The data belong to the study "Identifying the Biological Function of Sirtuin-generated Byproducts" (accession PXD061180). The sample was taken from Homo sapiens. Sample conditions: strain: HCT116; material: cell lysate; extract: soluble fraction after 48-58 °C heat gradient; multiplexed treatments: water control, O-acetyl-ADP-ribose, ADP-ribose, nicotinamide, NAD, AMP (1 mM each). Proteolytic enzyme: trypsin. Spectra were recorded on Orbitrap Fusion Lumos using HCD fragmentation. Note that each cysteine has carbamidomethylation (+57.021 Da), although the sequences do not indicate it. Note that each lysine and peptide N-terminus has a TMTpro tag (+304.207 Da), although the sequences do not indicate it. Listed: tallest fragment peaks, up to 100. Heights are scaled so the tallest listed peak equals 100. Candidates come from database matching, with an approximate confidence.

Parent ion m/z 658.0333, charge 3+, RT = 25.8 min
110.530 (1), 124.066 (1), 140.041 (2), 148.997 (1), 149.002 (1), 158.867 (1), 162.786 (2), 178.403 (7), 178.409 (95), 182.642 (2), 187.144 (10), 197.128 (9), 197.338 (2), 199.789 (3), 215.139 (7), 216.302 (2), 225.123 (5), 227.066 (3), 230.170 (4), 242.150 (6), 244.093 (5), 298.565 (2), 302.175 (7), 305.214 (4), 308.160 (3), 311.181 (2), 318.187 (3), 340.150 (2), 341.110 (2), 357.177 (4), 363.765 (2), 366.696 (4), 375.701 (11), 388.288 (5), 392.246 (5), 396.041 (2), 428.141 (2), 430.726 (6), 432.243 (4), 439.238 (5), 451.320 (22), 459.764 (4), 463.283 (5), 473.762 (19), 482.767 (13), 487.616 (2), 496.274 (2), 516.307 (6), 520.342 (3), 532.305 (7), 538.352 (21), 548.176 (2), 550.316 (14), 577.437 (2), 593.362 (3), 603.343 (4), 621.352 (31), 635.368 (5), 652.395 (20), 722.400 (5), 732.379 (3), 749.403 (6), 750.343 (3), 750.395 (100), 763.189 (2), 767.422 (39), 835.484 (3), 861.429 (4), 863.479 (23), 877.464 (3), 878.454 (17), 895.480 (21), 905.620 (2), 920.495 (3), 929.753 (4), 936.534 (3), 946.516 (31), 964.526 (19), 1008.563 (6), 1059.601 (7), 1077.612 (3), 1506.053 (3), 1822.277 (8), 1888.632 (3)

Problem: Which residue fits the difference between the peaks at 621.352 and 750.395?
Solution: The spacing comes out at 129.043. That corresponds to glutamate (E), residue mass 129.043.

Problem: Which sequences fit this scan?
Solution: SASAELTLQDNSK
Chance of being right: 99%

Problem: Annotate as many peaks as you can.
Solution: 750.395 b5, 767.422 y4, 621.352 b4, 946.516 b7-H2O, 863.479 b6, 451.320 y1, 895.480 y5, 538.352 y2, 652.395 y3, 964.526 b7, 878.454 y5-NH3, 550.316 b3, 375.701 y4-NH3++, 187.144 int LT-CO, 197.128 int LT-H2O, 215.139 int LT, 532.305 b3-H2O, 1059.601 b8-H2O, 1008.563 y6, 242.150 int LQ, 722.400 a5, 439.238 y5-H2O++, 244.093 int QD, 463.283 b2, 392.246 b1, 635.368 y3-NH3, 603.343 b4-H2O, 357.177 int LQD, 305.214 tag ion, 520.342 y2-H2O, 1077.612 b8, 936.534 a7, 877.464 y5-H2O, 732.379 b5-H2O, 593.362 a4, 318.187 y3-NH3++, 835.484 a6, 496.274 y6-NH3++